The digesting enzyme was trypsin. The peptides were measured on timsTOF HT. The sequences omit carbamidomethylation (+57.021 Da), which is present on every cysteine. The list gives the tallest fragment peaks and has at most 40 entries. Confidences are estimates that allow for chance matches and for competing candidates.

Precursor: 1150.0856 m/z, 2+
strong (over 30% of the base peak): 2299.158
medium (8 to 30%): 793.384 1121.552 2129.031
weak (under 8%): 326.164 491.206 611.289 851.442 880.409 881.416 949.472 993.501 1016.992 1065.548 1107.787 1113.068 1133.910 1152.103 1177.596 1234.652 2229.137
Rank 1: LGFYEQIDVLGAISPFSDATR
Conf.: 90%
PTMs: none; Chemical formula: C105H159N25O33; Theoretical neutral mass: 2298.1532 Da; Precursor mass error: +1.5 ppm; Share of listed intensity explained: 72%; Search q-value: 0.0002; Observed mass: 2298.157 Da
Annotation: y7 793.384 | y8 880.409 | y9 993.501 | y11 1121.552 | y12 1234.652 | y19 2129.031 | b7 851.442 | parent 2299.158